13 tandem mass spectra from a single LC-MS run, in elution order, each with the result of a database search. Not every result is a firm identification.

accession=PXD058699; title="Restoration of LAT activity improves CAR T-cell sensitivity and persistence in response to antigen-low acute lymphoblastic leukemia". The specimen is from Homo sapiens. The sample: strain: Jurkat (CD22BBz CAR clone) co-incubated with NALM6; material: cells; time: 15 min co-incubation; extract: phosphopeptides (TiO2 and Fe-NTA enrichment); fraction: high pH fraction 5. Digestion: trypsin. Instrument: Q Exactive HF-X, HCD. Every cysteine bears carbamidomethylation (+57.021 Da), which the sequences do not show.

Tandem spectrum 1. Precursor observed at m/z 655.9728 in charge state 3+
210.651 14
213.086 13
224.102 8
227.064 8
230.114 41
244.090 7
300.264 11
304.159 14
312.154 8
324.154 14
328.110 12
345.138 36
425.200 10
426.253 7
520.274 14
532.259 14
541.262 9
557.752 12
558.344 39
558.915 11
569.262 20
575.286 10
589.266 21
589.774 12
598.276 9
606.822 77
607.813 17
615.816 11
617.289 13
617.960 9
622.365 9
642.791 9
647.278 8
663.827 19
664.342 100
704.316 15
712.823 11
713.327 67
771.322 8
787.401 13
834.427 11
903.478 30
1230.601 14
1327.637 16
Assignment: TQDPVPPETPS[Phospho]DSDHK[Label:2H(4)]K[Label:2H(4)]
How sure: weak
Also possible: TQDPVPPET[Phospho]PSDSDHK[Label:2H(4)]K[Label:2H(4)], very weak; TQDPVPPETPSDS[Phospho]DHK[Label:2H(4)]K[Label:2H(4)], very weak
Too few site-determining ions to place the modification firmly.
Identified fragments for the leading candidate:
622.365 → y5
713.327 → y12++
230.114 → b2
345.138 → b3
541.262 → b5
903.478 → y8-H3PO4
1230.601 → y11-H3PO4
615.816 → y11-H3PO4++
664.342 → y12-H3PO4++
704.316 → y12-H2O++
213.086 → b2-NH3
328.110 → b3-NH3
312.154 → int(DPV)
324.154 → int(PPE)
425.200 → int(PPET)
520.274 → int(PVPPE)

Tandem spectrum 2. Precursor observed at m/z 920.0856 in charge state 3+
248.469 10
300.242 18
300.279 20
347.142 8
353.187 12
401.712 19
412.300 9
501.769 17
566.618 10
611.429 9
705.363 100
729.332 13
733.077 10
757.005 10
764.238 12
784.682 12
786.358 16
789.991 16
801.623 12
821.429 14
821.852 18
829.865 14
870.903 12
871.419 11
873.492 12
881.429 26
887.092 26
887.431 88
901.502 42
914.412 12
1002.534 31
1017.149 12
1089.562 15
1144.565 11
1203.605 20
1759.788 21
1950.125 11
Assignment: R[Label:13C(6)]PTETNPVTSNS[Phospho]DEECNETVK[Label:2H(4)]EK[Label:2H(4)]
How sure: moderate
Also possible: R[Label:13C(6)]PTETNPVTSNSDEECNET[Phospho]VK[Label:2H(4)]EK[Label:2H(4)], very weak
Too few site-determining ions to place the modification firmly.
Identified fragments for the leading candidate:
412.300 → y3
1144.565 → y9
705.363 → b6
353.187 → b6++
401.712 → b7++
1002.534 → b9
501.769 → b9++
1089.562 → b10
1203.605 → b11
729.332 → y12-H3PO4++
786.358 → y13-H3PO4++
829.865 → y14-H3PO4++
1759.788 → y15-H3PO4
887.431 → precursor-H3PO4+++
914.412 → precursor-NH3+++

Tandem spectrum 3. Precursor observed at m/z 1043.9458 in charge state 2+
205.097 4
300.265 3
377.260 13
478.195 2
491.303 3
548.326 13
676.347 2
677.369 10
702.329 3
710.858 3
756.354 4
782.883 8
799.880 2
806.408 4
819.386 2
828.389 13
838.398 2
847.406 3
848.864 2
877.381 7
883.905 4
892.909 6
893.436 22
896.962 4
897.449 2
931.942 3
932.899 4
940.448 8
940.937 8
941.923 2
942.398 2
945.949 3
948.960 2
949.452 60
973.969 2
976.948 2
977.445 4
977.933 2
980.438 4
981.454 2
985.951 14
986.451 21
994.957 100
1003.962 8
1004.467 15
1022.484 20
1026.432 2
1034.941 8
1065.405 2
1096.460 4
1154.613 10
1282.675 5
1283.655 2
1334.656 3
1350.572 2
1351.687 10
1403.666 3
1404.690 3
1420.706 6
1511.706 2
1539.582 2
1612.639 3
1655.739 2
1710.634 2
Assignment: GFEGSCS[Phospho]QK[Label:2H(4)]ESEEGNPVR[Label:13C(6)]
How sure: very strong
Identified fragments:
377.260 → y3
491.303 → y4
548.326 → y5
677.369 → y6
806.408 → y7
893.436 → y8
1022.484 → y9
1154.613 → y10
1282.675 → y11
848.864 → y14++
877.381 → y15++
205.097 → b2
478.195 → b5
1065.405 → b9
1539.582 → b13
1710.634 → b15
1004.467 → y9-H2O
1351.687 → y12-H3PO4
676.347 → y12-H3PO4++
1511.706 → y13-H3PO4
756.354 → y13-H3PO4++
799.880 → y14-H3PO4++
1655.739 → y15-H3PO4
828.389 → y15-H3PO4++
892.909 → y16-H3PO4++
932.899 → y16-H2O++
1096.460 → b10-H3PO4
1612.639 → b15-H3PO4
994.957 → precursor-H3PO4++
1034.941 → precursor-H2O++

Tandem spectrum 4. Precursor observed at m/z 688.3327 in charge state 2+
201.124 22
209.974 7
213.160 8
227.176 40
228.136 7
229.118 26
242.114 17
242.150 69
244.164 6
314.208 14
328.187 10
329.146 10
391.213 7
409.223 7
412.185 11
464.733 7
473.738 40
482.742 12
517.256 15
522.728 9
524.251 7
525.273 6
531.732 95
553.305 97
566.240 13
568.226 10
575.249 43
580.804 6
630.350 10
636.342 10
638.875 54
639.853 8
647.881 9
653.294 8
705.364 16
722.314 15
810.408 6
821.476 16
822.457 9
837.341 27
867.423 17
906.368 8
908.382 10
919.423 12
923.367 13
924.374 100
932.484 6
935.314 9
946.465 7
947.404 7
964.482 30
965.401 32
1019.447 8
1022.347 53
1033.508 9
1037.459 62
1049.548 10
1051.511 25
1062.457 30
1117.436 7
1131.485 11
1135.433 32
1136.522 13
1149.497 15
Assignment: IISPGSST[Phospho]PSSTR[Label:13C(6)]
How sure: moderate
Also possible: IISPGSS[Phospho]TPSSTR[Label:13C(6)], very weak; IISPGS[Phospho]STPSSTR[Label:13C(6)], very weak
Too few site-determining ions to place the modification firmly.
Identified fragments for the leading candidate:
553.305 → y5
908.382 → y8
965.401 → y9
1062.457 → y10
531.732 → y10++
1149.497 → y11
575.249 → y11++
227.176 → b2
314.208 → b3
636.342 → y6-H3PO4
810.408 → y8-H3PO4
867.423 → y9-H3PO4
964.482 → y10-H3PO4
482.742 → y10-H3PO4++
522.728 → y10-H2O++
1051.511 → y11-H3PO4
1131.485 → y11-H2O
566.240 → y11-H2O++
242.114 → int(SPG)
329.146 → int(SPGS)

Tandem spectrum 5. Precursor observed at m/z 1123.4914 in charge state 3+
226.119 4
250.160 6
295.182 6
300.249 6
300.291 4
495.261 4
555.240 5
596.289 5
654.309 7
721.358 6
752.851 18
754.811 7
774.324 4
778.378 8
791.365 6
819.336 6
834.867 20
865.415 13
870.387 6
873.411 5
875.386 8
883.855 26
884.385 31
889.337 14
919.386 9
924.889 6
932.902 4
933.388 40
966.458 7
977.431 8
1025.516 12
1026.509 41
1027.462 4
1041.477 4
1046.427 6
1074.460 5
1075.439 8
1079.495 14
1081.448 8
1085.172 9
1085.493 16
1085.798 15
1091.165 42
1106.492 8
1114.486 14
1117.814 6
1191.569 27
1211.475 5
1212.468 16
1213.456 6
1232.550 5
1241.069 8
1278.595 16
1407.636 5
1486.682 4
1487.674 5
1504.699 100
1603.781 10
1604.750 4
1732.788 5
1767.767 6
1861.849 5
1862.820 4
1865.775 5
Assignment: R[Label:13C(6)]SS[Phospho]EEVDGQHPAQEEVPESPQTSGPEAENR[Label:13C(6)]
How sure: moderate
Also possible: R[Label:13C(6)]S[Phospho]SEEVDGQHPAQEEVPESPQTSGPEAENR[Label:13C(6)], very weak
Too few site-determining ions to place the modification firmly.
Identified fragments for the leading candidate:
295.182 → y2
495.261 → y4
721.358 → y6
778.378 → y7
865.415 → y8
966.458 → y9
1191.569 → y11
596.289 → y11++
1278.595 → y12
1407.636 → y13
1504.699 → y14
752.851 → y14++
1603.781 → y15
1732.788 → y16
1861.849 → y17
1079.495 → y20++
250.160 → b2
889.337 → b7
1211.475 → b10
932.902 → b16++
1486.682 → y14-H2O
1487.674 → y14-NH3
791.365 → b7-H3PO4
1117.814 → precursor-NH3+++
226.119 → int(PQ)
555.240 → int(PAQEE)
654.309 → int(PAQEEV)

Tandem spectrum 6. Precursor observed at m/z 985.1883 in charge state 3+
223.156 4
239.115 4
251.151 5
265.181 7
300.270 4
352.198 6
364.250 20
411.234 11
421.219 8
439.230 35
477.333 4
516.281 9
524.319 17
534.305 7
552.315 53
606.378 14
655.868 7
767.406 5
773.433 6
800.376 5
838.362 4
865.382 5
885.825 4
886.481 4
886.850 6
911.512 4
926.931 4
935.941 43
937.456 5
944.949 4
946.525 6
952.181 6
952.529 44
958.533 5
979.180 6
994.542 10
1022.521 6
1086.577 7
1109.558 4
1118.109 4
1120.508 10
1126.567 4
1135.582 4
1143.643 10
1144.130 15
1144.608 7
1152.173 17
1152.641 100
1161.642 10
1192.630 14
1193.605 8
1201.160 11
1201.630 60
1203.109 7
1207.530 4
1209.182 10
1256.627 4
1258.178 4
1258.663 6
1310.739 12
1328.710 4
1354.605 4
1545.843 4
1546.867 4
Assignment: VTTHIPQTPVR[Label:13C(6)]PET[Phospho]PNR[Label:13C(6)]TPSATLSEK[Label:2H(4)]
How sure: very weak
Also possible: VTTHIPQT[Phospho]PVR[Label:13C(6)]PETPNR[Label:13C(6)]TPSATLSEK[Label:2H(4)], very weak
Too few site-determining ions to place the modification firmly.
Identified fragments for the leading candidate:
1310.739 → y12
655.868 → y12++
1201.630 → y21++
1258.178 → y22++
439.230 → b4
552.315 → b5
1152.641 → y21-H3PO4++
1192.630 → y21-H2O++
1209.182 → y22-H3PO4++
421.219 → b4-H2O
534.305 → b5-H2O
1545.843 → b14-H3PO4
773.433 → b14-H3PO4++
1328.710 → b24-H2O++
411.234 → a4
524.319 → a5
952.529 → precursor-H3PO4+++
979.180 → precursor-H2O+++
223.156 → int(HI-CO)
239.115 → int(TH)
251.151 → int(HI)
352.198 → int(THI)

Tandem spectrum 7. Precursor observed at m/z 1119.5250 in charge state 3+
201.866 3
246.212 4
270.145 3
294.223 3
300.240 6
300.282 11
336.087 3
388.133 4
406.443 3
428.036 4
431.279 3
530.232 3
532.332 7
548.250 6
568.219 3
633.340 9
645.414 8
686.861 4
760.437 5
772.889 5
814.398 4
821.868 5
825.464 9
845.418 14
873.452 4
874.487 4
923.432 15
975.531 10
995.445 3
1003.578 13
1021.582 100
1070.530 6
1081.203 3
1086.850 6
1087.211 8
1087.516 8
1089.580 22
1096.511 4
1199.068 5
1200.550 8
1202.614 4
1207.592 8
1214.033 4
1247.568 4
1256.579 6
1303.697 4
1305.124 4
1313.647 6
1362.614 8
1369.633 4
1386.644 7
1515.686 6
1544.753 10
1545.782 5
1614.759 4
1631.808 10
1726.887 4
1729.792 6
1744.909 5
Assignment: IK[Label:2H(4)]EEEPDPEEWQLSGDS[Phospho]TLNTNDLTHLR[Label:13C(6)]
How sure: strong
Also possible: IK[Label:2H(4)]EEEPDPEEWQLSGDST[Phospho]LNTNDLTHLR[Label:13C(6)], very weak
Too few site-determining ions to place the modification firmly.
Identified fragments for the leading candidate:
294.223 → y2
431.279 → y3
532.332 → y4
645.414 → y5
760.437 → y6
874.487 → y7
975.531 → y8
1089.580 → y9
1303.697 → y11
821.868 → y14++
1729.792 → y15
1256.579 → y21++
1362.614 → y23++
246.212 → b2
633.340 → b5
845.418 → b7
1200.550 → b10
1386.644 → b11
814.398 → b13++
686.861 → y12-H3PO4++
1544.753 → y14-H3PO4
772.889 → y14-H3PO4++
1631.808 → y15-H3PO4
1744.909 → y16-H3PO4
1199.068 → y20-H2O++
1207.592 → y21-H3PO4++
1247.568 → y21-H2O++
1313.647 → y23-H3PO4++
1369.633 → b11-NH3
1086.850 → precursor-H3PO4+++
388.133 → int(EEE)

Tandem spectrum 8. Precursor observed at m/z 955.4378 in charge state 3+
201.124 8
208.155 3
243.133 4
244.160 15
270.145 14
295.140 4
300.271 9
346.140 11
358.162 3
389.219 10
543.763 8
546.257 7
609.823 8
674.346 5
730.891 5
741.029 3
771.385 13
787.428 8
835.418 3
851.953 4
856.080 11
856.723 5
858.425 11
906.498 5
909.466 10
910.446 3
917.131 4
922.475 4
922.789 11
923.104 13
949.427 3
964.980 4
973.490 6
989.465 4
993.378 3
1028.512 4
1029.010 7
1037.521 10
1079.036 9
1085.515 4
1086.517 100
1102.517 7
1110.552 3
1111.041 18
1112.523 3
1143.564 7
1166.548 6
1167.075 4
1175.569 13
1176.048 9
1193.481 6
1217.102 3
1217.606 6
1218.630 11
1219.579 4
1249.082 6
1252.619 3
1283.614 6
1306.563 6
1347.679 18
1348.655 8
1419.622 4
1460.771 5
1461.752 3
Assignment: SLS[Phospho]FEM[Oxidation]QQDELIEK[Label:2H(4)]PMSPMQYAR[Label:13C(6)]
How sure: very strong
Identified fragments:
674.346 → y5
771.385 → y6
858.425 → y7
989.465 → y8
1086.517 → y9
543.763 → y9++
1218.630 → y10
609.823 → y10++
1347.679 → y11
1460.771 → y12
730.891 → y12++
787.428 → y13++
851.953 → y14++
909.466 → y15++
973.490 → y16++
1037.521 → y17++
1111.041 → y18++
1175.569 → y19++
1249.082 → y20++
201.124 → b2
964.980 → y16-NH3++
1028.512 → y17-H2O++
1029.010 → y17-NH3++
1079.036 → y18-CH4SO++
1102.517 → y18-NH3++
1143.564 → y19-CH4SO++
1166.548 → y19-H2O++
1217.102 → y20-CH4SO++
1283.614 → y21-H3PO4++
270.145 → b3-H3PO4
546.257 → b5-H3PO4
1193.481 → b10-H3PO4
1306.563 → b11-H3PO4
1112.523 → b19-H3PO4++
922.789 → precursor-H3PO4+++
949.427 → precursor-H2O+++
243.133 → int(EL)
358.162 → int(DEL)
1217.606 → y20-CH4SO++ 13C

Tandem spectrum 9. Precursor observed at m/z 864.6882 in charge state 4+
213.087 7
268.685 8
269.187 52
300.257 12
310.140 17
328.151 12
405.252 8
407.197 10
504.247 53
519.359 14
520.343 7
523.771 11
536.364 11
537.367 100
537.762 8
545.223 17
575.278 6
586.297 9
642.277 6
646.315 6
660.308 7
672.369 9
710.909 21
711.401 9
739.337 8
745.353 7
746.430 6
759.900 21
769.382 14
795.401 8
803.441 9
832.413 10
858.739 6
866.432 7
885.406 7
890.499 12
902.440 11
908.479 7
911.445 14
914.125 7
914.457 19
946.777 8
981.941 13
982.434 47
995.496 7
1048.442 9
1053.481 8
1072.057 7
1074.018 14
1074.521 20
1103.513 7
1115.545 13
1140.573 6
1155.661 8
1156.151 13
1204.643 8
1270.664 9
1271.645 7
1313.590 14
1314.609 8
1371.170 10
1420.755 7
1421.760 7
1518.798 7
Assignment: QDAETPPPPDPPAPETLLAPPPLPST[Phospho]PDPPR[Label:13C(6)]R[Label:13C(6)]
How sure: weak
Also possible: QDAETPPPPDPPAPETLLAPPPLPS[Phospho]TPDPPR[Label:13C(6)]R[Label:13C(6)], very weak
Too few site-determining ions to place the modification firmly.
Identified fragments for the leading candidate:
537.367 → y4
269.187 → y4++
1421.760 → y12
1518.798 → y13
759.900 → y13++
795.401 → y14++
1072.057 → y19++
1204.643 → y22++
803.441 → y22+++
545.223 → b5
642.277 → b6
739.337 → b7
1048.442 → b10
1313.590 → b13
519.359 → y4-H2O
520.343 → y4-NH3
710.909 → y13-H3PO4++
746.430 → y14-H3PO4++
1155.661 → y22-H3PO4++
310.140 → int(PPD)
328.151 → int(ETP)
405.252 → int(PPPL)
407.197 → int(PPPD)
504.247 → int(PPPPD)

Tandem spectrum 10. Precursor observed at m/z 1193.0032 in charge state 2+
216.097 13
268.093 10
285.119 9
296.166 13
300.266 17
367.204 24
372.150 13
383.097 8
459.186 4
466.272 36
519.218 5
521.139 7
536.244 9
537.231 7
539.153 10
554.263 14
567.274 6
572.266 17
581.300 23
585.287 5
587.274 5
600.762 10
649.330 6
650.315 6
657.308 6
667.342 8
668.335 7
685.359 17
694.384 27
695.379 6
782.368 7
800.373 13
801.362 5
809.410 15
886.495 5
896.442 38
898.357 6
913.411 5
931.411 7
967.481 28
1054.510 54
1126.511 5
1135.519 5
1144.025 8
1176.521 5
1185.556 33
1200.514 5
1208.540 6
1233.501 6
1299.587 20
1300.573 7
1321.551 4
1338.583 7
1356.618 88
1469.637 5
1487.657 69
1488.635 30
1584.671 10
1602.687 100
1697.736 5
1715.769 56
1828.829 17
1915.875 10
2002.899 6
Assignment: SQS[Phospho]SSLLDMGNMSASDLDVADR[Label:13C(6)]
How sure: strong
Identified fragments:
296.166 → y2
367.204 → y3
466.272 → y4
581.300 → y5
694.384 → y6
809.410 → y7
896.442 → y8
967.481 → y9
1054.510 → y10
1185.556 → y11
1299.587 → y12
1356.618 → y13
1487.657 → y14
1602.687 → y15
1715.769 → y16
1915.875 → y18
216.097 → b2
383.097 → b3
898.357 → b8
1469.637 → y14-H2O
1584.671 → y15-H2O
285.119 → b3-H3PO4
372.150 → b4-H3PO4
459.186 → b5-H3PO4
539.153 → b5-H2O
572.266 → b6-H3PO4
685.359 → b7-H3PO4
800.373 → b8-H3PO4
1144.025 → precursor-H3PO4++

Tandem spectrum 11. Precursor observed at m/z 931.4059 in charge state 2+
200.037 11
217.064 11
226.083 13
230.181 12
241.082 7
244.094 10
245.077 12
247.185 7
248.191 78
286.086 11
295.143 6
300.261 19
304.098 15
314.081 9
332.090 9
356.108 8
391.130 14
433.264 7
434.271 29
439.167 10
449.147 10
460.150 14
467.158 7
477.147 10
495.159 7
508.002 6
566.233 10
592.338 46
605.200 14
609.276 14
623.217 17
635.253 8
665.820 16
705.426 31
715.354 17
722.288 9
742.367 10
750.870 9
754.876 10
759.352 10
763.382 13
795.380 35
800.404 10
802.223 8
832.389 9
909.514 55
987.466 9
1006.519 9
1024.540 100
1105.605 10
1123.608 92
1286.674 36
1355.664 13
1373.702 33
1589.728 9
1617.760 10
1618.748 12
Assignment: SSS[Phospho]M[Oxidation]SYVDGFIGTWPK[Label:2H(4)]
How sure: moderate
Also possible: SS[Phospho]SM[Oxidation]SYVDGFIGTWPK[Label:2H(4)], very weak; S[Phospho]SSM[Oxidation]SYVDGFIGTWPK[Label:2H(4)], very weak
Too few site-determining ions to place the modification firmly.
Identified fragments for the leading candidate:
248.191 → y2
434.271 → y3
592.338 → y5
705.426 → y6
909.514 → y8
1024.540 → y9
1123.608 → y10
1286.674 → y11
1373.702 → y12
230.181 → y2-H2O
1105.605 → y10-H2O
795.380 → y14-H3PO4++
244.094 → b3-H3PO4
391.130 → b4-H3PO4

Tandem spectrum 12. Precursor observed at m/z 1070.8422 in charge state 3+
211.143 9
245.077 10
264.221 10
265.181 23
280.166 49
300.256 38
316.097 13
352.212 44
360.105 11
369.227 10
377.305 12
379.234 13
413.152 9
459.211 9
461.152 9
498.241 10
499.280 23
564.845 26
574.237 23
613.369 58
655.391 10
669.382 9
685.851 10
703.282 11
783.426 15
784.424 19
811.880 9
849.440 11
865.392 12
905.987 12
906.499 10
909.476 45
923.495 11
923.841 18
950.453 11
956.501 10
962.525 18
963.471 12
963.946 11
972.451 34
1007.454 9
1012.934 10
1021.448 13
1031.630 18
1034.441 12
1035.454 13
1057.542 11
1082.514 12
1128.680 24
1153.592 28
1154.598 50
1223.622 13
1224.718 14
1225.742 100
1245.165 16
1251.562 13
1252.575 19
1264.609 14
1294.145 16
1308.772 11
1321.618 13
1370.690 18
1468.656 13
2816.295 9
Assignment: DMS[Phospho]PLSETEM[Oxidation]ALGK[Label:2H(4)]DVT[Phospho]PPPETEVVLIK[Label:2H(4)]
How sure: weak
Also possible: DMS[Phospho]PLS[Phospho]ETEM[Oxidation]ALGK[Label:2H(4)]DVTPPPETEVVLIK[Label:2H(4)], very weak; DMS[Phospho]PLSET[Phospho]EM[Oxidation]ALGK[Label:2H(4)]DVTPPPETEVVLIK[Label:2H(4)], very weak
Too few site-determining ions to place the modification firmly.
Identified fragments for the leading candidate:
264.221 → y2
377.305 → y3
1031.630 → y9
1128.680 → y10
564.845 → y10++
1225.742 → y11
613.369 → y11++
1294.145 → y23++
1308.772 → y12-H3PO4
1245.165 → y23-H3PO4++
316.097 → b3-H3PO4
413.152 → b4-H3PO4
459.211 → int(ETEV)

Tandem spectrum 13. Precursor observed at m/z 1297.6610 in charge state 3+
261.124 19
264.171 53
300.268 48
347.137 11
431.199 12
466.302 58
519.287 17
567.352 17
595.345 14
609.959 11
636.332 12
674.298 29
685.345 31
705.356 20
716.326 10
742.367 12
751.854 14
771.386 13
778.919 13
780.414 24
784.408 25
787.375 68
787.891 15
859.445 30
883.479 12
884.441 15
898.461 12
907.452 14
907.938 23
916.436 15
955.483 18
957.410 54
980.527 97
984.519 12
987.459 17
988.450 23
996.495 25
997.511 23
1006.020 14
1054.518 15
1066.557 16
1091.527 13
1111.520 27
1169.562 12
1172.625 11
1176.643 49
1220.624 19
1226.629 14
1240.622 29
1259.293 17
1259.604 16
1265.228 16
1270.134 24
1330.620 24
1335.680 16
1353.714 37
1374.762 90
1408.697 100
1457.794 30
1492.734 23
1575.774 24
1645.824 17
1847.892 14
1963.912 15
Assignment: AM[Oxidation]QAAGQIPATALLPTMTPDGLAVT[Phospho]PTPVPVVGSQMTR[Label:13C(6)]
How sure: strong
Identified fragments:
685.345 → y6
784.408 → y7
883.479 → y8
980.527 → y9
1176.643 → y11
1374.762 → y13
1006.020 → y19++
1054.518 → y20++
347.137 → b3
674.298 → b7
787.375 → b8
884.441 → b9
955.483 → b10
1240.622 → b13
1353.714 → b14
264.171 → y2-H2O
1457.794 → y14-H3PO4
778.919 → y15-H3PO4++
997.511 → y19-NH3++
1220.624 → y24-H3PO4++
431.199 → int(PTMT)
567.352 → int(PATALL)